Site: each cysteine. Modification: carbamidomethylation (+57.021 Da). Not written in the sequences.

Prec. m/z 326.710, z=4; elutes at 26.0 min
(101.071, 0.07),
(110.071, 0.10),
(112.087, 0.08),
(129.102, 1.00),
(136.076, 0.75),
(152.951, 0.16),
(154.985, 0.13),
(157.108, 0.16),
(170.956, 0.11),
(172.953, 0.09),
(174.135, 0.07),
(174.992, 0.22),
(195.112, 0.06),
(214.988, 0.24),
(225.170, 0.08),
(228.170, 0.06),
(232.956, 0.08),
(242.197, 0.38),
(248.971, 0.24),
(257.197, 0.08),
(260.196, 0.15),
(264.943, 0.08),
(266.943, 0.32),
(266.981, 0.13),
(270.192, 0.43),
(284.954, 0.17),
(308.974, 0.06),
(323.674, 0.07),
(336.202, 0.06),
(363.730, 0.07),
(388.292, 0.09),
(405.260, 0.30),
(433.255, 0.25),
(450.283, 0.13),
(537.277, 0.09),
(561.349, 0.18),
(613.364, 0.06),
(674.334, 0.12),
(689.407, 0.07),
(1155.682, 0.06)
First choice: RLYKQQVKKL
ID confidence: 0.99
Mods: none
Molecular formula: C60H106N18O14
Calculated mass: 1302.8136 Da
Species: Homo sapiens
Order not shown by the fragments: R1-L2, Q6-V7, K9-L10
Matched peaks:
(101.071, 0.07) immonium Q,
(110.071, 0.10) none,
(112.087, 0.08) immonium R-17,
(129.102, 1.00) none,
(136.076, 0.75) immonium Y,
(152.951, 0.16) none,
(154.985, 0.13) none,
(157.108, 0.16) none,
(170.956, 0.11) none,
(172.953, 0.09) none,
(174.135, 0.07) none,
(174.992, 0.22) none,
(195.112, 0.06) none,
(214.988, 0.24) none,
(225.170, 0.08) none,
(228.170, 0.06) none,
(232.956, 0.08) none,
(242.197, 0.38) a2,
(248.971, 0.24) none,
(257.197, 0.08) none,
(260.196, 0.15) y2,
(264.943, 0.08) none,
(266.943, 0.32) none,
(266.981, 0.13) none,
(270.192, 0.43) b2,
(284.954, 0.17) none,
(308.974, 0.06) none,
(323.674, 0.07) none,
(336.202, 0.06) b5-18(2+),
(363.730, 0.07) y6-17(2+),
(388.292, 0.09) y3,
(405.260, 0.30) a3,
(433.255, 0.25) b3,
(450.283, 0.13) none,
(537.277, 0.09) none,
(561.349, 0.18) b4,
(613.364, 0.06) none,
(674.334, 0.12) none,
(689.407, 0.07) b5,
(1155.682, 0.06) none

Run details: Sample source (organism): Homo sapiens. No protease digestion was performed before the peptides were measured. Acquired on Orbitrap Fusion Lumos.